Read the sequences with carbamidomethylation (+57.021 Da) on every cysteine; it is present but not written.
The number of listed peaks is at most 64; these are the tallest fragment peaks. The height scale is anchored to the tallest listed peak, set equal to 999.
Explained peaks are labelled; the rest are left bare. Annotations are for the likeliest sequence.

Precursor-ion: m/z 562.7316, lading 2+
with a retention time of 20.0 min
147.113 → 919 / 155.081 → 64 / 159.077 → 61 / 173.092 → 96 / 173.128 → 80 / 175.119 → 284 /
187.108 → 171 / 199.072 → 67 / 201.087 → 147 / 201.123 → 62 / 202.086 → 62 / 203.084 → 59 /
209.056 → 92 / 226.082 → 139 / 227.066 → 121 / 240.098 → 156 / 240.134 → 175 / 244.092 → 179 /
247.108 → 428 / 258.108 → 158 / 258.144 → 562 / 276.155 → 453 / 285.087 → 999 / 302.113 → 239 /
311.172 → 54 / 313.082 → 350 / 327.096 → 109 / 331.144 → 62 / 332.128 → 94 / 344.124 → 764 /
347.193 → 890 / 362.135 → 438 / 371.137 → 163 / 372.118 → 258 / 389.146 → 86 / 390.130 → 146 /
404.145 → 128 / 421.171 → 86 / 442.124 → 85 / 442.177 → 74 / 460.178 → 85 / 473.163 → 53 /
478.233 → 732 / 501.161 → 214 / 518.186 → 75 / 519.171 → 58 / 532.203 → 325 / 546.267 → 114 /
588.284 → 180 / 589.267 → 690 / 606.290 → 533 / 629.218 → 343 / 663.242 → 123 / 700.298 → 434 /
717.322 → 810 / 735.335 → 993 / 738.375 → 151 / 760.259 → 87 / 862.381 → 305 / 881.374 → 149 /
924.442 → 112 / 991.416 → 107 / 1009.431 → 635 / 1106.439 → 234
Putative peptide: unknown

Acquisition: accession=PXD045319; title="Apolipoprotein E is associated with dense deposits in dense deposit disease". Source organism: Homo sapiens. Sample conditions: material: laser-microdissected glomeruli (FFPE kidney biopsy); clinical group: dense deposit disease. Protease used: trypsin.